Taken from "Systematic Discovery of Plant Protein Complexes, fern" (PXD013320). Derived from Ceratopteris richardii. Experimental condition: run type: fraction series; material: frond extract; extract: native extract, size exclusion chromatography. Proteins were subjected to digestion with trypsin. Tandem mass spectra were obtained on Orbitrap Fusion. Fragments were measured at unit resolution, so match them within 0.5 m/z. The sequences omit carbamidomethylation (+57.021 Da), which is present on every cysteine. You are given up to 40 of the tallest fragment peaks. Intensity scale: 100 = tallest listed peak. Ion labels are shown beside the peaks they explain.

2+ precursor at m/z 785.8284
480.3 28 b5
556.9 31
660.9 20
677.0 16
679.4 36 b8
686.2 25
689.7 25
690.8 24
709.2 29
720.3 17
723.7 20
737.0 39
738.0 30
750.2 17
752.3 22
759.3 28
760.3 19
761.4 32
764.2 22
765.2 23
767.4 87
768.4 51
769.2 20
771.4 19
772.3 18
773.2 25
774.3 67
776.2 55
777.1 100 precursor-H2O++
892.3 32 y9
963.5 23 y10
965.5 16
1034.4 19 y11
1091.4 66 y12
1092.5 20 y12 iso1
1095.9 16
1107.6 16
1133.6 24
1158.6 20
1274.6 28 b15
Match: DGPPLGAAGGGM[+15.9949]GGYDY, highly likely, 90%
Monoisotopic mass: 1569.6406 Da
Error: +1.1 ppm
Bond coverage: 5 of 16
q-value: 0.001
Protein: Uncharacterized protein (KP509_20G020600, A0A8T2SFS1)
Position in protein: 586-602
Observed mass: 1569.642 Da
Order not shown by the fragments: D1-L5, G9-Y15, D16-Y17